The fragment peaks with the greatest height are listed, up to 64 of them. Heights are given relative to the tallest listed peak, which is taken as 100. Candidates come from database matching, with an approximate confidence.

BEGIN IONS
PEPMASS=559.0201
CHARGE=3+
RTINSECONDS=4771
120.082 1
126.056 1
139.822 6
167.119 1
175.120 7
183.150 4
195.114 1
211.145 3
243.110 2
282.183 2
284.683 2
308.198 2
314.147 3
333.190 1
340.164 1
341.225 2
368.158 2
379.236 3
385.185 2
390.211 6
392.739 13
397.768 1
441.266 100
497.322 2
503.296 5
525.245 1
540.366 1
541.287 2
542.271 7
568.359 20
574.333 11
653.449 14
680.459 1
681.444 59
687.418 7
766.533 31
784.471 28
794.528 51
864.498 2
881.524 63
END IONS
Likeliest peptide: no peptide assigned
Observed mass: 1674.038 Da

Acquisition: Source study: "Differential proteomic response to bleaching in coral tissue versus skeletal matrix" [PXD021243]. Experimental condition: organism: Montipora capitata; material: skeletal matrix; treatment: non-bleached. Proteolysis was carried out with trypsin. Setup: Q Exactive, HCD.